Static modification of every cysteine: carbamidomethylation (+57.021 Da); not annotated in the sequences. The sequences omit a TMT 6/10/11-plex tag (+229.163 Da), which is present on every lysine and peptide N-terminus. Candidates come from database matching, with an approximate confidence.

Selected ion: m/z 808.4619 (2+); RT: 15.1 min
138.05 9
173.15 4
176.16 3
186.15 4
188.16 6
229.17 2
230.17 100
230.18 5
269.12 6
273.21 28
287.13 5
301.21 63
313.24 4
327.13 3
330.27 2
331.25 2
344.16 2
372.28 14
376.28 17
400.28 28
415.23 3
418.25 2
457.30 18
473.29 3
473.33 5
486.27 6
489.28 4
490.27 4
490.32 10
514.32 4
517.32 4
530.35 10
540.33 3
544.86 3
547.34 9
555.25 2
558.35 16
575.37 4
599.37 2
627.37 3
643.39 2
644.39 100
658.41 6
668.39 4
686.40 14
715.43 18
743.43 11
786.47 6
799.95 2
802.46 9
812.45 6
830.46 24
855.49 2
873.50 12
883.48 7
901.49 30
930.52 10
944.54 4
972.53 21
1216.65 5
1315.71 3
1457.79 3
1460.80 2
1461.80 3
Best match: AVGTQGSAAPGNK
Assignment confidence: near certain
Modifications: only the fixed ones
Precursor mass error: -0.2 ppm
Intensity explained: 87%
Backbone bonds with an ion: 12 of 12
Protein match: Transmembrane protein 41B (Tmem41b, Q5FVN2)
Measured neutral mass: 1614.909 Da
Peak annotations: 376.28 (y1); 490.32 (y2); 547.34 (y3); 644.39 (y4); 715.43 (y5); 786.47 (y6); 873.50 (y7); 930.52 (y8); 1216.65 (y11); 1315.71 (y12); 301.21 (b1); 400.28 (b2); 457.30 (b3); 558.35 (b4); 686.40 (b5); 743.43 (b6); 830.46 (b7); 901.49 (b8); 972.53 (b9); 473.29 (y2-NH3); 627.37 (y4-NH3); 855.49 (y7-H2O); 540.33 (b4-H2O); 668.39 (b5-H2O); 812.45 (b7-H2O); 883.48 (b8-H2O); 273.21 (a1); 372.28 (a2); 530.35 (a4); 658.41 (a5); 802.46 (a7); 944.54 (a9); 799.95 (precursor-NH3²⁺); 269.12 (internal PGN); 287.13 (internal GTQ); 344.16 (internal GTQG); 230.17 (intact tag)

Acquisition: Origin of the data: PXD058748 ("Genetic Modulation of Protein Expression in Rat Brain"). The biological material was derived from Rattus norvegicus. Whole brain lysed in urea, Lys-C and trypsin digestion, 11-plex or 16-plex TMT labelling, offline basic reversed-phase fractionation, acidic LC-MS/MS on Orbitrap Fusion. The sample: material: whole brain. The proteins had been digested by trypsin. Fragmentation: HCD; instrument: Orbitrap Fusion.